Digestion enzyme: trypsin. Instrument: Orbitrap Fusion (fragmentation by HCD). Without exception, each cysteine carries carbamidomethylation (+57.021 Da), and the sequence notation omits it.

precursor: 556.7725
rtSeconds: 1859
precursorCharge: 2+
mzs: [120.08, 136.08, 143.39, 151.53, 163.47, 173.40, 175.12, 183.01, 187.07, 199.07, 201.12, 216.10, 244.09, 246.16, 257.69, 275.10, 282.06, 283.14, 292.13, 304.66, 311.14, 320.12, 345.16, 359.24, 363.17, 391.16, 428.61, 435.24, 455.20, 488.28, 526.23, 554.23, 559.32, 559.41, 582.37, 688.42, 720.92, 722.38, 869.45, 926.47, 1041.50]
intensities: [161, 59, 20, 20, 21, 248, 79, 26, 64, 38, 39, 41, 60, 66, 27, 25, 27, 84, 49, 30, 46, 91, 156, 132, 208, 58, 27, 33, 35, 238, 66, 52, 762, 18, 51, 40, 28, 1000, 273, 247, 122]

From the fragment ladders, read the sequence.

The 2+ precursor at m/z 556.7725 corresponds to a neutral mass of 1111.530 Da.

y series (read from the C-terminus; start 19.018, water plus a proton):
y1 175.12: +156.10 = R
y2 246.16: +71.04 = A
y3 359.24: +113.08 = L/I
y4 488.28: +129.04 = E
y5 559.32: +71.04 = A
y6 722.38: +163.06 = Y
y7 869.45: +147.07 = F
y8 926.47: +57.02 = G
y9 1041.50: +115.03 = perhaps D
The gap from the last y ion to the whole peptide (MH+) is 71.04, which corresponds to A

b series | from N-terminus | start H+ (1.007):
b? 187.07: +186.06 = possibly W, or A + D, or E + G (order not shown)
b? 244.09: +57.02 = G
b? 391.16: +147.07 = F
b? 554.23: +163.07 = Y

That gives A[115.03]GFYAELAR; these steps do not settle the rest. L = Leu or Ile.

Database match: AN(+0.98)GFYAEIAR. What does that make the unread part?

Gap 115.03 -> N(+0.98) (115.027)
The peptide's calculated mass is 1111.530 Da.

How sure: 99%
Fragment annotation: 722.38 is y6, 559.32 is y5, 869.45 is y7, 926.47 is y8, 488.28 is y4, 363.17 is a4, 120.08 is F immonium, 359.24 is y3, 1041.50 is y9, 320.12 is int N(+0.98)GF, 283.14 is int FY-CO, 175.12 is y1, 526.23 is a5, 246.16 is y2, 187.07 is b2, 244.09 is b3, 136.08 is Y immonium, 391.16 is b4, 554.23 is b5, 311.14 is int FY, 216.10 is a3